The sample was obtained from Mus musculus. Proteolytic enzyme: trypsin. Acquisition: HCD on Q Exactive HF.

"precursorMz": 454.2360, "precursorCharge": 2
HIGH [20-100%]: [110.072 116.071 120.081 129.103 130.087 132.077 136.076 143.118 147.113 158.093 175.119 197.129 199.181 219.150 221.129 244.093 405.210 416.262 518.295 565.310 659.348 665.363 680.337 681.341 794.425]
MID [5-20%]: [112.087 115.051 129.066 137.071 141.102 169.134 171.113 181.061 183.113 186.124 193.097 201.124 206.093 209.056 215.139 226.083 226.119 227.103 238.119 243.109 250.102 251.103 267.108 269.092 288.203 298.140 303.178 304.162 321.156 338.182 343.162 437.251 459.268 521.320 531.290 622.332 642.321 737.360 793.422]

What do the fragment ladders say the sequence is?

Precursor (2+) at m/z 454.2360: neutral mass 906.457 Da.

From a start of water plus a proton (19.018), the y ions read from the C-terminal end:
y1 175.119: +156.101 = R
y2 304.162: +129.043 = E
y3 405.210: +101.048 = T
y4 518.295: +113.085 = L/I
y5 665.363: +147.068 = F
y6 793.422: +128.059 = Q
Intact peptide (MH+) less the final y ion: 114.04 = N

Assigned peptide NQFLTER, theoretical mass 906.456 Da. The steps do not tell L from I, so the letters chosen there are not shown by the ladders.

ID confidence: 99%
Fragment ions: 112.09 [imm(R-17)], 120.08 [imm(F)], 158.09 [y1-17], 175.12 [y1], 226.08 [b2-17], 243.11 [b2], 304.16 [y2], 405.21 [y3], 518.30 [y4], 665.36 [y5], 793.42 [y6]